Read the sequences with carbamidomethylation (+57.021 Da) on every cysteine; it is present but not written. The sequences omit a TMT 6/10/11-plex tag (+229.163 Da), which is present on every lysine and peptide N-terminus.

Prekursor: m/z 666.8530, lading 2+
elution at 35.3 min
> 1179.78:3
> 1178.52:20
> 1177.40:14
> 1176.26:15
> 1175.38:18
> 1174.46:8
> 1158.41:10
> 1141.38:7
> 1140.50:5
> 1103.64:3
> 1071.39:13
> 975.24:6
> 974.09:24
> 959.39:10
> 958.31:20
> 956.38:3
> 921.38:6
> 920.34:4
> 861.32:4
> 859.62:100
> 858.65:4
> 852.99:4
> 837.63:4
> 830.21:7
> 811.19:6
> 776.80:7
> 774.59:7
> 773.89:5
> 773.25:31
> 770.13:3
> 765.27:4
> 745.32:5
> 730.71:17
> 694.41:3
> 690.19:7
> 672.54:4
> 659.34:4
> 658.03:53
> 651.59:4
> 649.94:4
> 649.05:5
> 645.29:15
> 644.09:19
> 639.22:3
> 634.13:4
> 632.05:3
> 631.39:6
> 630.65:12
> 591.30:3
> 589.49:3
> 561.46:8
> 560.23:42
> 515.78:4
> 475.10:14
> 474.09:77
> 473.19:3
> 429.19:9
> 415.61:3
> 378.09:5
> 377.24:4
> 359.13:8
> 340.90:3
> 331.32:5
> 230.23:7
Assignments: 560.23 [y5] | 859.62 [y8] | 974.09 [y9] | 359.13 [b1] | 474.09 [b2] | 644.09 [b4] | 773.25 [b5] | 830.21 [b6] | 958.31 [b7] | 1071.39 [b8] | 1158.41 [b9] | 956.38 [y9-H2O] | 1140.50 [b9-H2O] | 1141.38 [b9-NH3] | 658.03 [prec-H2O++] | 475.10 [b2 13C] | 959.39 [b7 13C] | 975.24 [y9 13C]
Peptide: EDGLEGQISR
Posterior probability: 99%
Modifications: only the fixed ones | Formula: C52[13C]4H94N15[15N]O21 | Mass error: +2.3 ppm | Matched intensity: 60% | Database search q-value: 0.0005 | From protein: N-terminal EF-hand calcium-binding protein 2 (Necab2, Q91ZP9) | Residues: 248-257 | Residues whose order the peaks leave open: G3-L4

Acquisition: The study covers Homo sapiens and Mus musculus. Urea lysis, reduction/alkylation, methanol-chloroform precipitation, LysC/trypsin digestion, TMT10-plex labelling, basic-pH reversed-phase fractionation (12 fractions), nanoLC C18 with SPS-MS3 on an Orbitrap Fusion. Conditions of this sample: material: hippocampus; tmt channels: Ubqln2 knockout and wild type littermates mixed; method: TMT10-plex SPS-MS3, Orbitrap Fusion; fraction: 4. Protein cleavage by trypsin. The data were collected using CID fragmentation. Expect fragment mass errors of up to 0.5 m/z.